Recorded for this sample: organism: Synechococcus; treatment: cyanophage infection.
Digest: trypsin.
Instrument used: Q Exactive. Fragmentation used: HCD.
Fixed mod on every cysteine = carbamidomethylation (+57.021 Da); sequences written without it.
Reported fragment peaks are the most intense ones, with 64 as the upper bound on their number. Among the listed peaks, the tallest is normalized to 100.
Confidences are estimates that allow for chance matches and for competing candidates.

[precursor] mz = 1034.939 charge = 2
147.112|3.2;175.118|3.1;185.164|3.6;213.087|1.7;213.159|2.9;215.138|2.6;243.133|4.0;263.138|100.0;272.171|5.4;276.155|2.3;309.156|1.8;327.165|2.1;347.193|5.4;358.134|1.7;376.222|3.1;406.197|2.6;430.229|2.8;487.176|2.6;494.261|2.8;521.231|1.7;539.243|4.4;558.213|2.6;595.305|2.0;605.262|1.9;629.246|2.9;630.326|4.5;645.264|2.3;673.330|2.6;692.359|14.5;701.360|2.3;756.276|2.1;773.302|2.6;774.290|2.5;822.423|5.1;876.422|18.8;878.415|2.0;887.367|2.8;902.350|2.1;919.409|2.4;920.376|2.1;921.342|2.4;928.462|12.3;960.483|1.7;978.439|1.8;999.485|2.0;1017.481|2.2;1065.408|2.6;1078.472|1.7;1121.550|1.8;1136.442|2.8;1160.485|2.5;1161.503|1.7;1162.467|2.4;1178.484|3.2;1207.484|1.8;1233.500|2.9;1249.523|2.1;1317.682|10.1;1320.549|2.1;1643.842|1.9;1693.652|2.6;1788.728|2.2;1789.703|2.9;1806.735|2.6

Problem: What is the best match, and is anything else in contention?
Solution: DNQEAAGSFGGQASDEEIPF (very strong)

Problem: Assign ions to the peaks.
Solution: [(215.138, "internal-EI-CO"), (243.133, "internal-EI"), (263.138, "y2"), (358.134, "b3"), (376.222, "y3"), (487.176, "b4"), (558.213, "b5"), (629.246, "b6"), (756.276, "b8-NH3"), (773.302, "b8"), (920.376, "b9"), (1162.467, "b12"), (1233.500, "b13"), (1320.549, "b14"), (1693.652, "b17"), (1788.728, "b18-H2O"), (1789.703, "b18-NH3"), (1806.735, "b18")]
Probably mixed in: VIPDPTQPVYSAVAPWAEK, 2+, precursor 1034.54. Ions: y1 147.112, b2 213.159, y2 276.155, y3 347.193, y5 630.326, y6 701.360, y10 1121.550, y12 1317.682, y15 1643.842